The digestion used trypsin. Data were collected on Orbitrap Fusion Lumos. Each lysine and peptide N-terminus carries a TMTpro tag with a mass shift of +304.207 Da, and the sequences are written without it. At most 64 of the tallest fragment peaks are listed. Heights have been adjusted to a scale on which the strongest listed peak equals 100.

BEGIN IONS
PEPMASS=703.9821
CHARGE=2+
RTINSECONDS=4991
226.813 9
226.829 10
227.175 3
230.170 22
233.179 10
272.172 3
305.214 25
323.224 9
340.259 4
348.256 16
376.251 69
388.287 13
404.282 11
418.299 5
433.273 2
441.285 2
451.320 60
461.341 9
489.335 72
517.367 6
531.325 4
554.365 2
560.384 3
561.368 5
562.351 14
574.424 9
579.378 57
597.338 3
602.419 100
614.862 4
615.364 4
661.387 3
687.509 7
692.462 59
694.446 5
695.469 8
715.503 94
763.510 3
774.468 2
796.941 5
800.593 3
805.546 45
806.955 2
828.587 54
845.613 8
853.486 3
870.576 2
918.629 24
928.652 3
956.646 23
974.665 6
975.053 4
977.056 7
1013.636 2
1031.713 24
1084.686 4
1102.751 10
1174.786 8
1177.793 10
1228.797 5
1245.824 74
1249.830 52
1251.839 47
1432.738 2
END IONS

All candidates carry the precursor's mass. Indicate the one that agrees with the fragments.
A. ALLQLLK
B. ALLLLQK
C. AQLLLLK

ALLLLQK, labeled B.

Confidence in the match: 0.99
Identified fragments:
227.175,internal-LL
305.214,whole tag
340.259,internal-LLL
348.256,a1
376.251,b1
451.320,y1
461.341,a2
489.335,b2
561.368,y2-H2O
562.351,y2-NH3
574.424,a3
579.378,y2
602.419,b3
687.509,a4
692.462,y3
695.469,precursor-NH3 2+
715.503,b4
800.593,a5
805.546,y4
828.587,b5
918.629,y5
928.652,a6
956.646,b6
1031.713,y6